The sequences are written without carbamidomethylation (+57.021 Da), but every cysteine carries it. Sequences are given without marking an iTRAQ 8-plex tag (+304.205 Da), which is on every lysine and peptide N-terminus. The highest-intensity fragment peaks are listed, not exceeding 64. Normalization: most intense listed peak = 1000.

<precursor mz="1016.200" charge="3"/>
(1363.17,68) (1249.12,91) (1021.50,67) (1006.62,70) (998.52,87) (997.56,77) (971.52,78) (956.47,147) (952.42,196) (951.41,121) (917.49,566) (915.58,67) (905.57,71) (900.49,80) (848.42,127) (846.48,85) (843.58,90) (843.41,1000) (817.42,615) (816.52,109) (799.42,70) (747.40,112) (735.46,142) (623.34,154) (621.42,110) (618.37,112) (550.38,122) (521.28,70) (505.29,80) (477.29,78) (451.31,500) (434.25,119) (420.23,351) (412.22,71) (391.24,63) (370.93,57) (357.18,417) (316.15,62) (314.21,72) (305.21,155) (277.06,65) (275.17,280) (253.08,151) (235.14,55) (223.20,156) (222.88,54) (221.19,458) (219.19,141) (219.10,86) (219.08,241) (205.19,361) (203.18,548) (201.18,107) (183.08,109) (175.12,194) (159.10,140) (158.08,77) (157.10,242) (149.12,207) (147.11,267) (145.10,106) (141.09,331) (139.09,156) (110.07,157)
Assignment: DTKYETFSDTDETGLNAVK
Confidence: almost certain, 99%
Modified residues: only the fixed ones; Calculated mass: 3045.5911 Da; Share of listed intensity explained: 20%; Bonds covered: 13 of 18; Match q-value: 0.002; From protein: Vitelline membrane outer layer 1-like protein (C7M84_007384, A0A3R7PJR9); Residues: 59-77; Measured neutral mass: 3045.578 Da
Peak annotations:
m/z 451.31: y1
m/z 420.23: b1
m/z 305.21: cleaved tag
m/z 623.34: b5++
m/z 956.47: b11++
m/z 735.46: y4
m/z 848.42: b9++
m/z 550.38: y2
m/z 747.40: b7++
m/z 621.42: y3
m/z 1249.12: b17++
m/z 477.29: b3++
m/z 905.57: y6
m/z 521.28: b2
m/z 1006.62: y7

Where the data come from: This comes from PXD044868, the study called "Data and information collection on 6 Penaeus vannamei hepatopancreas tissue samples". Source organism: Penaeus vannamei. Experimental condition: material: hepatopancreas; treatment: white spot syndrome virus infection; time: 12 h post infection. Digest: trypsin. The experiment used Q Exactive HF as its mass spectrometer.